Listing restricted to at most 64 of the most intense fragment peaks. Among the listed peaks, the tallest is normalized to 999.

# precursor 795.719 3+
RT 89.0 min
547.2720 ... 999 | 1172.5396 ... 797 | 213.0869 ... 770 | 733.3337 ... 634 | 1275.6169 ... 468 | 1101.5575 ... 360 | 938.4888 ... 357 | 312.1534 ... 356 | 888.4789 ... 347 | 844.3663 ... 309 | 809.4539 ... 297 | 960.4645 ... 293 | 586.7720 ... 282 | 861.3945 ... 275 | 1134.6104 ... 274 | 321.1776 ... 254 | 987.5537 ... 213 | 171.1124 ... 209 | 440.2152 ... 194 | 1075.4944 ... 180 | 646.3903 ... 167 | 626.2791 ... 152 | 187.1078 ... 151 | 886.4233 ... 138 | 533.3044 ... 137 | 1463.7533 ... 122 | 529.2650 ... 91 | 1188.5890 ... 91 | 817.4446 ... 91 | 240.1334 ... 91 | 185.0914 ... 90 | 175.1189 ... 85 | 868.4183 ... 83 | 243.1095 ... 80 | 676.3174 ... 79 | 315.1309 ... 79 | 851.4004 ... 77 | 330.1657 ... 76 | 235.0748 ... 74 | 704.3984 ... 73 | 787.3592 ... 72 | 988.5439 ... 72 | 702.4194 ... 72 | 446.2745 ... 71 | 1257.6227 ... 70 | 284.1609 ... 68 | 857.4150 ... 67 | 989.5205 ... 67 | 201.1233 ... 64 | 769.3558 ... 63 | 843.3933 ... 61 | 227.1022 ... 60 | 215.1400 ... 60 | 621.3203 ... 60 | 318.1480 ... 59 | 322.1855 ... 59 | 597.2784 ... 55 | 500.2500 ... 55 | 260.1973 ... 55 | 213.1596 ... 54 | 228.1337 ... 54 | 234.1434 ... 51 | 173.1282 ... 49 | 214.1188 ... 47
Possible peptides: {"GTVNQGETVLDVPDVQGEPESSK": "very strong"}
Modified residues: none | Monoisotopic mass: 2384.1343 Da | Matched intensity: 61% | Bond coverage: 12 of 22 | Observed mass: 2384.135 Da | Residues whose order the peaks leave open: G1-Q5, G6-T8, L10-V12, P19-E20, S22-K23
Interpreted peaks: 173.1282 -> int TV-CO, 185.0914 -> int PD-CO, 201.1233 -> int TV, 213.0869 -> int PD, 213.1596 -> int VL, 214.1188 -> int VN, 227.1022 -> int EP, 228.1337 -> int VQ, 234.1434 -> y2, 240.1334 -> b3-H2O, 243.1095 -> int NQ, 312.1534 -> int DVP, 315.1309 -> int QGE, 321.1776 -> y3, 330.1657 -> int ETV, 440.2152 -> int PDVQ, 500.2500 -> b5, 529.2650 -> y5-H2O, 547.2720 -> y5, 586.7720 -> y11 2+, 626.2791 -> int PDVQGE, 676.3174 -> y6, 733.3337 -> y7, 769.3558 -> b8-H2O, 787.3592 -> b8, 843.3933 -> y8-H2O, 844.3663 -> y8-NH3, 861.3945 -> y8, 868.4183 -> b9-H2O, 886.4233 -> b9, 960.4645 -> y9, 1075.4944 -> y10, 1172.5396 -> y11

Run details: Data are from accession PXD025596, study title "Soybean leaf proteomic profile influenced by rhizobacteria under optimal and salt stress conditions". organism=Glycine max. Experimental condition: material: leaf; setting: growth chamber, vermiculite; time: 28 days after planting. Digested with trypsin. What were the spectra measured on? Q Exactive HF.